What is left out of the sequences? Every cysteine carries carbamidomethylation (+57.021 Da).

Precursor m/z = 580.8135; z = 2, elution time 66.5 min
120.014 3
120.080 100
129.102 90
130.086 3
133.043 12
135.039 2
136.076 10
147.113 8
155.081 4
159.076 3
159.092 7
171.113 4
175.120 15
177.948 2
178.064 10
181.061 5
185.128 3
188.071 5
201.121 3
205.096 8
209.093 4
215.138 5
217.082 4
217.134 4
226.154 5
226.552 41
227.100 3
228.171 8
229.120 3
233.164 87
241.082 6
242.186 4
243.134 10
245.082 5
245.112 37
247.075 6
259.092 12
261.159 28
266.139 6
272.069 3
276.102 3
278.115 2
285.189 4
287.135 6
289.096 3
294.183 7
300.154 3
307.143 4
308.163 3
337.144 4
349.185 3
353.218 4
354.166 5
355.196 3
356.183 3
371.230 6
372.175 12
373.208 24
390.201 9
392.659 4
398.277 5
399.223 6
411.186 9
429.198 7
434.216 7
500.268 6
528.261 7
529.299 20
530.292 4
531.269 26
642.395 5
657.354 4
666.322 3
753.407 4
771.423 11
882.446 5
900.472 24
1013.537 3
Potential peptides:
#1 FLEELGVKPE	99%
Formula: C54H85N11O17 | Theoretical neutral mass: 1159.6125 Da | Error: -0.0 ppm | Intensity explained: 53% | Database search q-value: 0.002 | Observed mass: 1159.612 Da
Matched peaks: y2 (245.112); y3 (373.208); y5 (529.299); y7 (771.423); y8 (900.472); y9 (1013.537); b2 (261.159); b3 (390.201); y2-H2O (227.100); y3-H2O (355.196); y3-NH3 (356.183); y7-H2O (753.407); y8-H2O (882.446); a2 (233.164); internal-LG (171.113); internal-LE-CO (215.138); internal-KP (226.154); internal-VK (228.171); internal-EE-H2O (241.082); internal-LE (243.134); internal-EE (259.092); internal-GVK (285.189); internal-ELG (300.154); internal-LEE-H2O (354.166); internal-LEE (372.175); internal-LGVK (398.277); internal-ELGV (399.223); internal-EELG (429.198); immonium F (120.080)

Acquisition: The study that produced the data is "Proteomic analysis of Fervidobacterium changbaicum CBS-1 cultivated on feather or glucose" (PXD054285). Sample species: Fervidobacterium changbaicum. Recorded for this sample: strain: CBS-1; genome: CP026721. Proteins were subjected to digestion with trypsin. The mass spectrometer used for acquisition was Orbitrap Exploris 480.